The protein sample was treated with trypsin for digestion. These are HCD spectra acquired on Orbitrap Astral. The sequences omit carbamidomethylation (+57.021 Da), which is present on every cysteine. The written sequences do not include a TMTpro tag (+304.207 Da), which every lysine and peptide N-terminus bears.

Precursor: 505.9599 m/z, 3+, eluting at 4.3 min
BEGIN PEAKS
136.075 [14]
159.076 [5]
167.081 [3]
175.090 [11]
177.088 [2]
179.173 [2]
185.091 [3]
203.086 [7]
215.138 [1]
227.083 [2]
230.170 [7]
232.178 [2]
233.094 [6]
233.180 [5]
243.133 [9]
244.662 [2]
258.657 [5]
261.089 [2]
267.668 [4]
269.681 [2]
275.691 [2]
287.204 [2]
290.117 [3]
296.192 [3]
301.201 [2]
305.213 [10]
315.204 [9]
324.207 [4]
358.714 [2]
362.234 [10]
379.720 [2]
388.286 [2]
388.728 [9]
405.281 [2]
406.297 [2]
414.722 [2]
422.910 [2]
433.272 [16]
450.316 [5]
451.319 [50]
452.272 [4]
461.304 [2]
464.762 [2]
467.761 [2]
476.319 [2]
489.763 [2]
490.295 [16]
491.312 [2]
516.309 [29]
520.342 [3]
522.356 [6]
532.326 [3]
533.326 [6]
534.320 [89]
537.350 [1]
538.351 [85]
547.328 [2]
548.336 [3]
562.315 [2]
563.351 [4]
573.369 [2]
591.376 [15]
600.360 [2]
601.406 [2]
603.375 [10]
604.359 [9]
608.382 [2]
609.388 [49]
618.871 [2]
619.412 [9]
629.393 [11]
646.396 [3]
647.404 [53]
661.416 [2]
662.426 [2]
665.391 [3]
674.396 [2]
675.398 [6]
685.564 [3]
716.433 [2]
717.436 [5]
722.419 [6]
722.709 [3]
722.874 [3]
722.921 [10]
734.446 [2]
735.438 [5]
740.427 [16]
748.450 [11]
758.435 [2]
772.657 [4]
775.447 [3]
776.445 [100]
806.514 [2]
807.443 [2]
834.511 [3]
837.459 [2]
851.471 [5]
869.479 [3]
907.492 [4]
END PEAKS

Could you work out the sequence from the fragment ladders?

From precursor m/z 505.9599 and charge 3+, the neutral mass comes to 1514.858 Da.

y series, read from the C-terminus, starting from water plus a proton (19.018):
y1 451.319: +432.301 = K(+304.21)
y2 538.351: +87.032 = S
y3 609.388: +71.037 = A
y4 740.427: +131.039 = M
Whole peptide (MH+) minus the last y ion: 775.44 = residues not identified by this step

b series, read from the N-terminus, starting from a proton (1.007):
b1 362.234: +361.227 = G with the terminal +304.21
b2 433.272: +71.038 = A
b3 534.320: +101.048 = T
b4 647.404: +113.084 = L/I
b5 776.445: +129.041 = E
b6 907.492: +131.047 = M
Gap between the last b ion and the whole peptide (MH+, less water): 590.36 = residues not identified by this step

Match: GATIEMASK, calculated mass 1514.862 Da. The masses do not tell L from I, so that choice is not read from the ladders.

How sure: firm
Fragment matches: 776.445 is b5, 534.320 is b3, 538.351 is y2, 647.404 is b4, 451.319 is y1, 609.388 is y3, 516.309 is b3-H2O, 740.427 is y4, 433.272 is b2, 591.376 is y3-H2O, 629.393 is b4-H2O, 748.450 is a5, 175.090 is internal MA-CO, 362.234 is b1, 305.213 is intact tag, 243.133 is internal IE, 619.412 is a4, 203.086 is internal MA, 722.419 is y4-H2O, 233.094 is internal EM-CO, 159.076 is internal AS, 907.492 is b6, 296.192 is y3-H2O++, 290.117 is internal MAS, 520.342 is y2-H2O, 269.681 is y2++, 261.089 is internal EM, 405.281 is a2, 758.435 is b5-H2O, 215.138 is internal TI